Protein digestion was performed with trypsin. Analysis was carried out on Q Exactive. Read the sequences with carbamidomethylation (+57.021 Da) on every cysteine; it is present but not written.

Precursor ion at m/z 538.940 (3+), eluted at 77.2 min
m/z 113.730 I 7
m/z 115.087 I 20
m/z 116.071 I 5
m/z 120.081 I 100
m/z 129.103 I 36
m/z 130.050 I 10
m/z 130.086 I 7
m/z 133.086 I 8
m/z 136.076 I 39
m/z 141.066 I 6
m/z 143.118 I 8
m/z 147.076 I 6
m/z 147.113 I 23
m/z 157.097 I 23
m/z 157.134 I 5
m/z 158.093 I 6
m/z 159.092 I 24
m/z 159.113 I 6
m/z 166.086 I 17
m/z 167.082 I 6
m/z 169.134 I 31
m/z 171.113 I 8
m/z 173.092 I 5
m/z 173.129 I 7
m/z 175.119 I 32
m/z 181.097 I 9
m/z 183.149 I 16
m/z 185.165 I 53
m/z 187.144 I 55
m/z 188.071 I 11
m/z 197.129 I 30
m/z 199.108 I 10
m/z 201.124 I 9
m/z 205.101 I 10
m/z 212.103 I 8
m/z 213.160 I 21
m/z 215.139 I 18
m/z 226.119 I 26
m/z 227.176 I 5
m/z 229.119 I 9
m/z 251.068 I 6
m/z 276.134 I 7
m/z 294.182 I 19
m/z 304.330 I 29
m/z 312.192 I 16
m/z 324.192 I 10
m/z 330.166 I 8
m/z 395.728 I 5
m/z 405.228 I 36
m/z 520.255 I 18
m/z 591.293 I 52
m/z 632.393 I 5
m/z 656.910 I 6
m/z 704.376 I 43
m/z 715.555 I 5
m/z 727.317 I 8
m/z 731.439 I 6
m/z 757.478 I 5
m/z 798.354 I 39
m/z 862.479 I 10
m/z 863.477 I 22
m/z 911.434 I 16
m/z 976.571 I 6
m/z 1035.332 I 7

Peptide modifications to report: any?
No modification to report.

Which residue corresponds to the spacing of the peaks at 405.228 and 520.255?
A residue mass of 115.027, that of aspartate (D), matches the observed gap of 115.027.

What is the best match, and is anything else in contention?
AEQHFNALLADMVR, 99%

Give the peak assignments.
immonium F 120.081, y1-NH3 158.093, a2 173.092, y1 175.119, y3 405.228, y4 520.255, y5 591.293, y6 704.376, b6 727.317, b7 798.354, b8 911.434

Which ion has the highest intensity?
The peak at m/z 120.081 comes from immonium F, that is, the immonium ion of phenylalanine.

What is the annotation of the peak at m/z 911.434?
The ion b8 gives the peak at m/z 911.434; it corresponds to the first 8 residues (AEQHFNAL), charge 1+.

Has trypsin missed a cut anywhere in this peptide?
Missed sites: 0.